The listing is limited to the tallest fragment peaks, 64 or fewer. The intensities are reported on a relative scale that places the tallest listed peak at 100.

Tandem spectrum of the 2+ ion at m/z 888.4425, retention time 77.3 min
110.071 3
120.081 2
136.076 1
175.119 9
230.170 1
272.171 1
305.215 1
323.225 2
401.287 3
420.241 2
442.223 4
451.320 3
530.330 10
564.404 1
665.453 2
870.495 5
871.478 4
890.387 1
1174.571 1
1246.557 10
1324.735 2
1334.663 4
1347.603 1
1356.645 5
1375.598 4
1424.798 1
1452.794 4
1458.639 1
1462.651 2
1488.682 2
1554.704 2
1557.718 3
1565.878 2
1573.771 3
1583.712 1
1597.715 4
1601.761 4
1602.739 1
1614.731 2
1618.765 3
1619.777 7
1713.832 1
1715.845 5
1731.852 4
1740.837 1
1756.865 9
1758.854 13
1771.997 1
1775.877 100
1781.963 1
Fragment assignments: 175.119 (y1); 401.287 (y3); 530.330 (y4); 1334.663 (y11); 442.223 (b1); 890.387 (b5); 1246.557 (b8); 1375.598 (b9); 1488.682 (b10); 1601.761 (b11); 1347.603 (a9); 1573.771 (a11); 1775.877 (parent); 305.215 (tag ion)
Top candidate: [TMTpro]-DMTSEQLDEILR + a sodium ion in place of a proton (+21.982 Da) (site open) 90%
Protein's organism: Rattus norvegicus

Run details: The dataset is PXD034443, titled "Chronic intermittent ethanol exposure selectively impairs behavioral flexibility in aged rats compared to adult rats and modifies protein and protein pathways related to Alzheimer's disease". Taxonomy: Rattus norvegicus. Digested with trypsin. Acquisition was done on Q Exactive HF.